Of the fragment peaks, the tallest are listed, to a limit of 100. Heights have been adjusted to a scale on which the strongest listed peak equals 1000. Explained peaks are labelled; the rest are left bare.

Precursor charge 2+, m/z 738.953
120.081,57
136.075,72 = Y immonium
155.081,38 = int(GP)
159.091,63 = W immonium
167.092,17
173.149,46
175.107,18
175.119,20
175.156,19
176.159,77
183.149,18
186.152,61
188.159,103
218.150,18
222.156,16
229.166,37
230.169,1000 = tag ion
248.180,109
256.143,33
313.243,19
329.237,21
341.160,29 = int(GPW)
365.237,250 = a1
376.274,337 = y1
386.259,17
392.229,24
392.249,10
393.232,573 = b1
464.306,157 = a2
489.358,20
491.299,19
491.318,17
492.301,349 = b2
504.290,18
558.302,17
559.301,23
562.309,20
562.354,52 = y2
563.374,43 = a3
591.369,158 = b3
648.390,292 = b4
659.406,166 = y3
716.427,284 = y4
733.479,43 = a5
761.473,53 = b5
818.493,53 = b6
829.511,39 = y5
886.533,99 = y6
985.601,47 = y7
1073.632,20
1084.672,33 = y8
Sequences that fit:
1. [TMT6plex]-YVVGIGPWK[TMT6plex], probability 0.99
PTMs: a TMT 6/10/11-plex tag on the N-terminus and a TMT 6/10/11-plex tag on K9 | Elemental formula: C67[13C]8H115N13[15N]2O15 | Intensity explained: 83% | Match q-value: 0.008 | Order not shown by the fragments: none

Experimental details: Protease: trypsin. Acquired on Q Exactive with HCD.